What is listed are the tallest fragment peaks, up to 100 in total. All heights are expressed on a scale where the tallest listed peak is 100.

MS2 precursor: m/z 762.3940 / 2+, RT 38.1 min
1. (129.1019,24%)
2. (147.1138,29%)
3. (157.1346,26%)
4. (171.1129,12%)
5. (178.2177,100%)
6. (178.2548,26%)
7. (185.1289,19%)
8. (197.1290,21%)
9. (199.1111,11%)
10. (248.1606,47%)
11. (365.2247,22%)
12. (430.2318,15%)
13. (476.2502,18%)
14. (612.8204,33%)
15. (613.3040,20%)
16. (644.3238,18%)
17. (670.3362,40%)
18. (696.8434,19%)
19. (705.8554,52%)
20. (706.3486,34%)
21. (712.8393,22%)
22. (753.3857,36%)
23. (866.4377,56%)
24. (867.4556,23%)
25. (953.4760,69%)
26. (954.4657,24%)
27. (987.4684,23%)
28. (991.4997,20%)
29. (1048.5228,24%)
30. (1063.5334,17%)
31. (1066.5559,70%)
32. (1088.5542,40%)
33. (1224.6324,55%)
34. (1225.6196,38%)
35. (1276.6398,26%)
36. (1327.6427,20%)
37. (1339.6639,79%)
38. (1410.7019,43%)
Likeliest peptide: no confident match

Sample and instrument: Species sampled: Pyropia haitanensis. Sample conditions: material: thalli; treatment: hydrated (control). Digestion protease: trypsin. The peptide ions were fragmented by HCD; the mass spectrometer was Orbitrap Fusion Lumos.